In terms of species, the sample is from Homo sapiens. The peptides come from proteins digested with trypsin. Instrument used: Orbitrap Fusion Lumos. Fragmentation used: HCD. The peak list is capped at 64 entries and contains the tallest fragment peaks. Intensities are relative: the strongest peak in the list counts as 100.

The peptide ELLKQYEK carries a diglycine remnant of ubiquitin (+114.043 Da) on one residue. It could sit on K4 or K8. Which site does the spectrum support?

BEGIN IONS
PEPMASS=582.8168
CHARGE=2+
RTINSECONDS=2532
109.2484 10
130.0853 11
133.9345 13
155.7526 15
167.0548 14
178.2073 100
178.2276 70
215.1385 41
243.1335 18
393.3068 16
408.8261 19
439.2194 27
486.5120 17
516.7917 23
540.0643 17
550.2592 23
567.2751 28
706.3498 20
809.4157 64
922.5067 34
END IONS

The peptide is ELLK[+114.0429]QYEK, with the modification on K4. When tested against y3 at 439.2194 and y4 at 567.2751, the placement at K4 holds and the placement at K8 does not.

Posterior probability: 99%
Marked peaks:
| m/z | ion |
|---|---|
| 809.4157 | y5 |
| 215.1385 | a2 |
| 922.5067 | y6 |
| 567.2751 | y4 |
| 439.2194 | y3 |
| 550.2592 | y4-NH3 |
| 243.1335 | b2 |
| 130.0853 | y1-NH3 |